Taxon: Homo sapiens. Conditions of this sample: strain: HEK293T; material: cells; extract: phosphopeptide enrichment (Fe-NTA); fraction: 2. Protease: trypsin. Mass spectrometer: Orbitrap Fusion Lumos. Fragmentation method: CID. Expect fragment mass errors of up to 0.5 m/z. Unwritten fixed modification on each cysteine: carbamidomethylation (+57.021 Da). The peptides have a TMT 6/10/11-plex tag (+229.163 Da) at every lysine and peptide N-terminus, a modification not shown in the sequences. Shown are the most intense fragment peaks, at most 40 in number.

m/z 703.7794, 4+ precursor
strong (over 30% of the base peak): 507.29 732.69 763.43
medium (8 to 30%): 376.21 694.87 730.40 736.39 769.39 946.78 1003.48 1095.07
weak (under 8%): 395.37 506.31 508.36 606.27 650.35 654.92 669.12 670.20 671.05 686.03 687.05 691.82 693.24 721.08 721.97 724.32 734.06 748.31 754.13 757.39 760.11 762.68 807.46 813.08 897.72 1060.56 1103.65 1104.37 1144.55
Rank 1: RVDSDS(ph)DS(ph)DS(ph)EDDINSVMK (confidence 45%) or RVDS(ph)DSDS(ph)DS(ph)EDDINSVMK (confidence 20%) or RVDS(ph)DS(ph)DSDS(ph)EDDINSVMK (confidence 15%) or RVDS(ph)DS(ph)DS(ph)DSEDDINSVMK (confidence 15%)
The fragments leave the site open.
Source protein: Nipped-B-like protein (NIPBL, Q6KC79) | Position in protein: 2506-2524 | Protein's organism: Homo sapiens | Measured neutral mass: 2811.088 Da
Matched peaks for the first candidate: {"y1": 376.21, "y2": 507.29, "y2 isotope": 508.36, "y3": 606.27, "y4": 693.24, "y11-H3PO4++": 732.69, "y5": 807.46, "b13-H3PO4++": 897.72, "b13++": 946.78, "b14++": 1003.48, "b15++": 1060.56, "b16-H2O++": 1095.07, "b17-H3PO4++": 1104.37}